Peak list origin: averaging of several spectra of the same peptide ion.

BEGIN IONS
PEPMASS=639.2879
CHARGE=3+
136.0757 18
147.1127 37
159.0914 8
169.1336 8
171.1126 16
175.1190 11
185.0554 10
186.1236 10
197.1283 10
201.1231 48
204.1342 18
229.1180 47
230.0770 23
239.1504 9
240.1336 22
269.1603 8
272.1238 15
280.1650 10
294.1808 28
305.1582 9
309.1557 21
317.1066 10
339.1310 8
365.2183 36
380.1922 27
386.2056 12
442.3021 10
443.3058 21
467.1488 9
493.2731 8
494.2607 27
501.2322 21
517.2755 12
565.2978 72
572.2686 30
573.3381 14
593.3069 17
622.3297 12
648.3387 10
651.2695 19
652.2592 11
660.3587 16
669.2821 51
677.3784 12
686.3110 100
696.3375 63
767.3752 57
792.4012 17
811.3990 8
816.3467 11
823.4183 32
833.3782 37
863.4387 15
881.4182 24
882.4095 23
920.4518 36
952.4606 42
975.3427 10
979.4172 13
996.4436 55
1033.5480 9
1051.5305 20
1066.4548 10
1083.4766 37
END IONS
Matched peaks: b6+ (686.3110), y5+ (565.2978), y6+ (696.3375), y7+ (767.3752), y9+ (996.4436), b6-NH3+ (669.2821), y1+ (147.1127), b7+ (833.3782), y10+ (1083.4766), y3+ (365.2183), b5+ (572.2686), y2+ (294.1808), y4+ (494.2607), y8+ (882.4095), internal-NN(deam) (230.0770), b2-NH3+ (240.1336), b4+ (501.2322), internal-AEA (272.1238), y9-NH3+ (979.4172), b3+ (386.2056), b7-NH3+ (816.3467), y10-NH3+ (1066.4548), internal-SNN(deam) (317.1066), b2-H2O+ (239.1504)
Top candidate: KQEDANFSNN(deam)AMAEAFK
Confidence: 70%
Other contenders: KQEDANFSN(deam)NAMAEAFK (25%)
Too few site-determining ions to place the modification firmly.
From protein: Small ribosomal subunit protein bS1 (rpsA, P0AG67); Residues: 536-552; Organism: Escherichia coli

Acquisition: Sample: Escherichia coli. Fragmented by HCD.